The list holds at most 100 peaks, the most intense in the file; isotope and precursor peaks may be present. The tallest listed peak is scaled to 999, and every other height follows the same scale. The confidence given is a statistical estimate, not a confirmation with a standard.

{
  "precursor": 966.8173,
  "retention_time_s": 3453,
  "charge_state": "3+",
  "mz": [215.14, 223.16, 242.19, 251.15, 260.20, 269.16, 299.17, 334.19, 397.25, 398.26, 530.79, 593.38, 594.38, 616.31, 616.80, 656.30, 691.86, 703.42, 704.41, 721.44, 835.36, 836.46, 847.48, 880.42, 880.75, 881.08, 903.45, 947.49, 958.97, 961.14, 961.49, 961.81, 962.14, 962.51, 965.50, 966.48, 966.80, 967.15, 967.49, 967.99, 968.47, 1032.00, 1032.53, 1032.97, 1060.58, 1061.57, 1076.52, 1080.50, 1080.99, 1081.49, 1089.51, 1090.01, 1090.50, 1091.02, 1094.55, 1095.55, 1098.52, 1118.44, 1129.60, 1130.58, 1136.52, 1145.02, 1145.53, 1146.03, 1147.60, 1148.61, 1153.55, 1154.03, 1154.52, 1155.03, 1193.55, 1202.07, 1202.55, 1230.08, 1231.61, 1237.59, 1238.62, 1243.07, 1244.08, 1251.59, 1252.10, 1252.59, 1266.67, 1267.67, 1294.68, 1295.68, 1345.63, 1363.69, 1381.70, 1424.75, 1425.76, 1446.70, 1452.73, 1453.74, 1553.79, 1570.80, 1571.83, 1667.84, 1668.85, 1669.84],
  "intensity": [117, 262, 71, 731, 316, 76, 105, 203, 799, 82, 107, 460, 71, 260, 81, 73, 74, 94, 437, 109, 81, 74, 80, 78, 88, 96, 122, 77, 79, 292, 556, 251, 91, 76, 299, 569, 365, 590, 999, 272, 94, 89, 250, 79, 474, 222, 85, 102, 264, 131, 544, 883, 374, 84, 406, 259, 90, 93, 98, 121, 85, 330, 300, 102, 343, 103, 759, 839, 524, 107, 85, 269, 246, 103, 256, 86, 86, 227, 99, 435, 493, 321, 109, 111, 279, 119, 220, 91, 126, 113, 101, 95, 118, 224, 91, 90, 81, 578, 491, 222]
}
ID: LTFDRLTNVSFSATNHEEDQPVHLK (0.99)
Monoisotopic mass: 2897.4308 Da
Intensity explained: 62%
Peak identities: 215.14 b2, 223.16 int HL-CO, 242.19 y2-H2O, 251.15 int HL, 260.20 y2, 334.19 int PVH, 397.25 y3, 398.26 y3 M+1, 530.79 b9(2+), 593.38 y5, 594.38 y5 M+1, 616.31 y10(2+), 704.41 y6-NH3, 721.44 y6, 836.46 y7, 847.48 b7, 947.49 y8-H2O, 958.97 b17-NH3(2+), 961.14 precursor-NH3(3+), 1032.00 b18(2+), 1060.58 b9, 1076.52 y9-H2O, 1080.50 b19-H2O(2+), 1080.99 b19-NH3(2+), 1081.49 b19-NH3(2+) M+1, 1089.51 b19(2+), 1090.01 b19(2+) M+1, 1094.55 y9, 1095.55 y9 M+1, 1129.60 b10-H2O, 1130.58 b10-NH3, 1145.02 b20-NH3(2+), 1145.53 b20-NH3(2+) M+1, 1146.03 b20-NH3(2+) M+2, 1147.60 b10, 1148.61 b10 M+1, 1153.55 b20(2+), 1193.55 b21-NH3(2+), 1202.07 b21(2+), 1231.61 y10, 1243.07 b22-NH3(2+), 1251.59 b22(2+), 1252.10 b22(2+) M+1, 1252.59 b22(2+) M+2, 1294.68 b11, 1295.68 b11 M+1, 1345.63 y11, 1363.69 b12-H2O, 1381.70 b12, 1424.75 a13, 1425.76 a13 M+1, 1446.70 y12, 1452.73 b13, 1553.79 b14, 1667.84 b15, 1668.85 b15 M+1, 1669.84 b15 M+2

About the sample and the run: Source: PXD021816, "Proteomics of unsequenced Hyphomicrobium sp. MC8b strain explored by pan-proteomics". The material is from Hyphomicrobium sp. MC8b. Sample details: strain: MC8b; material: cells; medium: mineral minimal medium; time: exponential phase; genome: PRJEB40967. Cleavage enzyme: trypsin. Run on Q Exactive HF.